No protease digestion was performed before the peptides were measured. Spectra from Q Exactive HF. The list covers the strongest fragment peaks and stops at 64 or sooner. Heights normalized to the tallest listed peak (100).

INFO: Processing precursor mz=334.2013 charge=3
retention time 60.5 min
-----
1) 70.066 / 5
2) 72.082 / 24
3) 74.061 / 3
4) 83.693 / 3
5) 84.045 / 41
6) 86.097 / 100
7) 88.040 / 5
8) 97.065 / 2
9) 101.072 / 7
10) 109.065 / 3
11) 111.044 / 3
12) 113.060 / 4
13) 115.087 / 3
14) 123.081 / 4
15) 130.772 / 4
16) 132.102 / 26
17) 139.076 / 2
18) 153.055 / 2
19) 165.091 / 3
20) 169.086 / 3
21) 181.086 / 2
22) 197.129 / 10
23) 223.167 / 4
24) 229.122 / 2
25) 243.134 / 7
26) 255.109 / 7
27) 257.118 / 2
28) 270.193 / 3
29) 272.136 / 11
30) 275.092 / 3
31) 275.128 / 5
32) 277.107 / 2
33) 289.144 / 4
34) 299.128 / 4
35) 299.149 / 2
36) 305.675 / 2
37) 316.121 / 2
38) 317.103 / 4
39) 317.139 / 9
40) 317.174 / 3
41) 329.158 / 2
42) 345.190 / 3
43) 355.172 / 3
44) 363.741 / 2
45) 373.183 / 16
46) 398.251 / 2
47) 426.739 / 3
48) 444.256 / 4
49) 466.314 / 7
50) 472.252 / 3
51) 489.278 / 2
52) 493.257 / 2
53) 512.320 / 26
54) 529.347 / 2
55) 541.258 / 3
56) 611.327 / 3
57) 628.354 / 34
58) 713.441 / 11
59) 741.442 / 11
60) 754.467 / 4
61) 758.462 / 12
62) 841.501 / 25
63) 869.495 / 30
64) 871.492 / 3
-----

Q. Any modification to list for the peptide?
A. No reportable modification.

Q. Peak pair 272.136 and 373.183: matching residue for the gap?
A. The gap amounts to 101.047; the matching residue is threonine (T) at residue mass 101.048.

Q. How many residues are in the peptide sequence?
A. Residue count: 8.

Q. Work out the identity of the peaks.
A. 72.082 -> immonium V, 74.061 -> immonium T, 84.045 -> immonium Q-NH3, 86.097 -> immonium L/I, 88.040 -> a1, 101.072 -> immonium Q, 132.102 -> y1, 243.134 -> y2-NH3, 255.109 -> b2-NH3, 270.193 -> int(RL), 272.136 -> b2, 305.675 -> b5-H2O^2, 345.190 -> a3, 355.172 -> b3-H2O, 373.183 -> b3, 398.251 -> int(RLQ), 426.739 -> b7-NH3^2, 444.256 -> a4, 472.252 -> b4, 512.320 -> y4-NH3, 529.347 -> y4, 611.327 -> b5-NH3, 628.354 -> b5, 713.441 -> a6, 741.442 -> b6, 841.501 -> a7, 869.495 -> b7

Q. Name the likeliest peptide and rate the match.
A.
#1 DRTVRLQL (prob. 99%)

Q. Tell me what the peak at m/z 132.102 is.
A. Peak at m/z 132.102, assigned y1: the last residue (L), charge 1+.

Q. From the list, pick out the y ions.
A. y1 and y4.